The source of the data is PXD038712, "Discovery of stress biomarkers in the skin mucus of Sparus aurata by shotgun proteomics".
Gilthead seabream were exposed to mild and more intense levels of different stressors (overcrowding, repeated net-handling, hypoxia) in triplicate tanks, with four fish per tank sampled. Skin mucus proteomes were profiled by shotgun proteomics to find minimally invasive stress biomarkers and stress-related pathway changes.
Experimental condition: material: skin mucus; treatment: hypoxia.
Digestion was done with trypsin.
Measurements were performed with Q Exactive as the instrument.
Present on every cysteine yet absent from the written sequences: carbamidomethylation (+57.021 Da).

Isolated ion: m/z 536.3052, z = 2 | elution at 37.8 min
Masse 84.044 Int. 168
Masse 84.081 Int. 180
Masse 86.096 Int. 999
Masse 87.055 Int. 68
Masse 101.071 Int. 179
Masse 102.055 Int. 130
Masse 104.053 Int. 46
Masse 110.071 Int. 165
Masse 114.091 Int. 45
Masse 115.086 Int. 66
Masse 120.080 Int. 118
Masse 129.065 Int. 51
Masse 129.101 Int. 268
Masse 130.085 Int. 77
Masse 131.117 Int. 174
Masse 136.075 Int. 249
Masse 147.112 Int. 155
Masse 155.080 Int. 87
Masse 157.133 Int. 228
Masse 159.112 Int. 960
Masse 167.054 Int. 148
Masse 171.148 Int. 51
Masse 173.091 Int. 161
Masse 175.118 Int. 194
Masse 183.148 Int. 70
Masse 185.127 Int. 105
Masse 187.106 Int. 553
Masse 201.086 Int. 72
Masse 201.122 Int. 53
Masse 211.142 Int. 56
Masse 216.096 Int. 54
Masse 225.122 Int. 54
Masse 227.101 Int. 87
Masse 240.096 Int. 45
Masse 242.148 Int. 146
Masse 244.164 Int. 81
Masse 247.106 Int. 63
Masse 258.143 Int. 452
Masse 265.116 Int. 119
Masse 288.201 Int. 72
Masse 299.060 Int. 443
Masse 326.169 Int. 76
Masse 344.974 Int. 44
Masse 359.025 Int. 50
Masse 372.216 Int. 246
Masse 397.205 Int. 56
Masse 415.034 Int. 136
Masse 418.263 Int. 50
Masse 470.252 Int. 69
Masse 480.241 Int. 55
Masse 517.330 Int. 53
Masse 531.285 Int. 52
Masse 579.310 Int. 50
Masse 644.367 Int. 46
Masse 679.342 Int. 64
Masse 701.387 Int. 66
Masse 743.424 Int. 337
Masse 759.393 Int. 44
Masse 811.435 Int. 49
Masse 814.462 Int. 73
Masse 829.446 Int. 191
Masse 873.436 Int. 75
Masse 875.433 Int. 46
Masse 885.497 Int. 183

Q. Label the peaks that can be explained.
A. 159.112: a2, 187.106: b2, 258.143: b3, 743.424: y7, 129.101: y1-H2O, 372.216: y7²⁺, 885.497: y9, 84.081: immonium K-NH3, 84.044: immonium E-H2O, 147.112: y1, 242.148: internal VAA, 102.055: immonium E, 130.085: y1-NH3, 326.169: internal PEV, 814.462: y8, 397.205: internal APEV, 517.330: y5, 418.263: y4

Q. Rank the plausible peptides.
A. SVAAPEVATVK
Probability: 99%

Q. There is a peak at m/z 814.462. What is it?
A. m/z 814.462, ion y8, the last 8 residues (APEVATVK), charge 1+.